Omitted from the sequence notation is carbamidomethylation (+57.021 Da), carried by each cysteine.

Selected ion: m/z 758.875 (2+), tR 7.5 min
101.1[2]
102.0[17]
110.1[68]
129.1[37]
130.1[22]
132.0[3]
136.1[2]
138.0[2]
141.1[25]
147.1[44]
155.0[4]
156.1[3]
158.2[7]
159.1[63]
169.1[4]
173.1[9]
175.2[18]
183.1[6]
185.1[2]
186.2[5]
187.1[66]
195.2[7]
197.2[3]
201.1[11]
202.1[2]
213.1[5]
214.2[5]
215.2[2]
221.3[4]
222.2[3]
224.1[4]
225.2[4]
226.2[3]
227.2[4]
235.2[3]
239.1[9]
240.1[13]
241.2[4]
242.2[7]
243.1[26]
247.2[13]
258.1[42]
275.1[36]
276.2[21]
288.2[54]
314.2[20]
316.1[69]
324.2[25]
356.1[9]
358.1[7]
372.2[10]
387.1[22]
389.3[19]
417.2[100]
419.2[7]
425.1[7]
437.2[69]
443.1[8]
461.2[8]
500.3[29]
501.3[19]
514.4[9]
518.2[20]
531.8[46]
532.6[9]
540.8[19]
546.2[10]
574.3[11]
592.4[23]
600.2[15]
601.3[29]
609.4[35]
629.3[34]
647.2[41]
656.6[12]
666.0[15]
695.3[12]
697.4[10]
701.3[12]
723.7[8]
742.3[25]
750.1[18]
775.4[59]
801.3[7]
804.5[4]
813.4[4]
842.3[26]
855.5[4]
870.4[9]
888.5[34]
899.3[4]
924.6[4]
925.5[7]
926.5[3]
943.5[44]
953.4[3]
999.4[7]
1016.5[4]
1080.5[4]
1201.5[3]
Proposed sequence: DAEANQLKEELEK
Posterior probability: 99%
Formula: C63H105N17O26
Calculated mass: 1515.7417 Da
Measured neutral mass: 1515.735 Da
Fragment matches: b3 = 316.1; b2 = 187.1; a2 = 159.1; y6 = 775.4; a3 = 288.2; y1 = 147.1; y2-H2O = 258.1; y5 = 647.2; y1-H2O = 129.1; b6 = 629.3; y7 = 888.5; y10(2+) or a6 = 601.3; y4-H2O or b9(2+) = 500.3; b7 = 742.3; b4 = 387.1; y2 = 276.2; y4 = 518.2; y3 = 389.3; precursor-H2O(2+) = 750.1; y11(2+) = 666.0; y12(2+) = 701.3; y3-NH3 = 372.2; b8 = 870.4; b9 = 999.4; y8 = 1016.5; b2-H2O = 169.1

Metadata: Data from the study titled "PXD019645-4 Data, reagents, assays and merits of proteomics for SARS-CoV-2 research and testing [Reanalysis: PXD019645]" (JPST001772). Spectral libraries for DIA and PRM assays of viral proteins were also generated. The digest was prepared with trypsin. The measurements were made on Orbitrap Fusion Lumos. Low-resolution MS/MS; allow 0.5 m/z on fragment masses.